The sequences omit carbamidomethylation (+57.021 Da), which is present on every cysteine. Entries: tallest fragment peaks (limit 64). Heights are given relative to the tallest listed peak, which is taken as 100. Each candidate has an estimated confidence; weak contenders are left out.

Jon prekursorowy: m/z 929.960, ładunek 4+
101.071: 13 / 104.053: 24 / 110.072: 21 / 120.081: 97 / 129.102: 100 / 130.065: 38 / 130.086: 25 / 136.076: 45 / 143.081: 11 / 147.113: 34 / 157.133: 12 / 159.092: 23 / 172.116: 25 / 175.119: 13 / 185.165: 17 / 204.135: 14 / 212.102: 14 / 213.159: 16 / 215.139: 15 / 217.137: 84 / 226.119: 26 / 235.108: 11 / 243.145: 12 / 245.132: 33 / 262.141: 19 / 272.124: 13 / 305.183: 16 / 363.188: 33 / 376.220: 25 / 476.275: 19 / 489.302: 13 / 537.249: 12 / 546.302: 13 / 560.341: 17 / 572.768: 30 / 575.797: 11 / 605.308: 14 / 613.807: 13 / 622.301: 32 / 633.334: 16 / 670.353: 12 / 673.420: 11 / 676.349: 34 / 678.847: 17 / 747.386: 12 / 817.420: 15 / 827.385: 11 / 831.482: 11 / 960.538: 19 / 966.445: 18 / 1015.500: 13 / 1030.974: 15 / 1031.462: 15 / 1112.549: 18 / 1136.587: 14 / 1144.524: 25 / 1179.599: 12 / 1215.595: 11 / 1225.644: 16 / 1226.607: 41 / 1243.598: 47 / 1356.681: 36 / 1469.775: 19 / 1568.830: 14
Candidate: KGNFVSPVKNQGACGSCWTFSTTGALESAIAIATGK isolated at M+1
Confidence in the match: moderate, 65%
Alternative assignments: KGNFVSPVKN[Deamidated]QGACGSCWTFSTTGALESAIAIATGK [very weak, 10%]; KGNFVSPVKNQ[Deamidated]GACGSCWTFSTTGALESAIAIATGK [very weak, 10%]
From protein: Pro-cathepsin H (CTSH, P09668) | Residues: 125-160 | Observed mass: 3715.811 Da (M+1 peak)
Assigned peaks under the best match: 147.11: y1 | 204.14: y2 | 305.18: y3 | 376.22: y4 | 489.30: y5 | 560.34: y6 | 673.42: y7 | 831.48: y9 | 960.54: y10 | 546.30: b5 | 633.33: b6 | 129.10: y1-H2O | 130.09: y1-NH3 | 1030.97: b19-H2O^2 | 1031.46: b19-NH3^2 | 101.07: imm(Q) | 120.08: imm(F) | 159.09: imm(W)

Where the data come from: Source species: Homo sapiens. Experimental condition: material: peripheral blood mononuclear cells; treatment: untreated control; extract: cytoplasmic proteins; method: LC-MS/MS, Q Exactive. Peptides were produced with trypsin as the protease. Precursors were fragmented using HCD.